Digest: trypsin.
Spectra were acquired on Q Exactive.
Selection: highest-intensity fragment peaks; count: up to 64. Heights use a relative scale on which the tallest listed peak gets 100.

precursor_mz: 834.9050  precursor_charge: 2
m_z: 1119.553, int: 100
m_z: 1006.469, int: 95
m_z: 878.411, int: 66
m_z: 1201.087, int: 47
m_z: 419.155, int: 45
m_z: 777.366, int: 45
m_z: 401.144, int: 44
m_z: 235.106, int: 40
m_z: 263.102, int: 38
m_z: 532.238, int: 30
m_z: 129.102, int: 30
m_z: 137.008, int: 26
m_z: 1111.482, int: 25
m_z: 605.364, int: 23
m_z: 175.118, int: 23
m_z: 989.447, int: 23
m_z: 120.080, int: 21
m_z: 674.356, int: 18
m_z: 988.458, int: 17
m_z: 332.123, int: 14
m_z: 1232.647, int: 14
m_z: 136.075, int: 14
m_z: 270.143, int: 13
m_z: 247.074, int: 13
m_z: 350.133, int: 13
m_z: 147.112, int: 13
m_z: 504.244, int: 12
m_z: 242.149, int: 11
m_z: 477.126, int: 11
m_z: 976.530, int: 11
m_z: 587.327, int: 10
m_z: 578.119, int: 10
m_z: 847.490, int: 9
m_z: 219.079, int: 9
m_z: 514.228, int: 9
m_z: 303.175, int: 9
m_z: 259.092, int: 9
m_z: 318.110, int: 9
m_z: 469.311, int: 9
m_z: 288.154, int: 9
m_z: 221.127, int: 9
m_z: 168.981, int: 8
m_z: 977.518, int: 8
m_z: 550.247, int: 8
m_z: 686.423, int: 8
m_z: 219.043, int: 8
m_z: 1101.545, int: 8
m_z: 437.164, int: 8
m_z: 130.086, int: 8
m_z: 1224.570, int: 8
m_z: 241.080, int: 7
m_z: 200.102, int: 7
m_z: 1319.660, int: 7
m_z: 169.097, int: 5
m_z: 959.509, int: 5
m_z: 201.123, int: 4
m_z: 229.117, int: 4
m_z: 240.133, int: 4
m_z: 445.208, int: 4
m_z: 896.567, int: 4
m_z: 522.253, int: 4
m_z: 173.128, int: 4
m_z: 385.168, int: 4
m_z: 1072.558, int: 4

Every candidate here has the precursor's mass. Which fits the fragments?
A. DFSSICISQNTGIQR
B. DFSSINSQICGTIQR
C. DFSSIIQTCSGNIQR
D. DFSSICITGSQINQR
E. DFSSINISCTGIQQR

Answer: C

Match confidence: almost certain, 99%
Peak annotations: 120.08 is immonium F; 173.13 is int SI-CO; 175.12 is y1; 201.12 is int SI; 235.11 is a2; 242.15 is int IQ; 263.10 is b2; 270.14 is int SSI-H2O; 288.15 is int SSI; 303.18 is y2; 332.12 is b3-H2O; 350.13 is b3; 419.16 is b4-H2O; 437.16 is b4; 522.25 is a5; 532.24 is b5-H2O; 550.25 is b5; 587.33 is y5; 674.36 is y6; 777.37 is y7; 878.41 is y8; 988.46 is y9-H2O; 989.45 is y9-NH3; 1006.47 is y9; 1101.55 is y10-H2O; 1119.55 is y10; 1232.65 is y11; 1319.66 is y12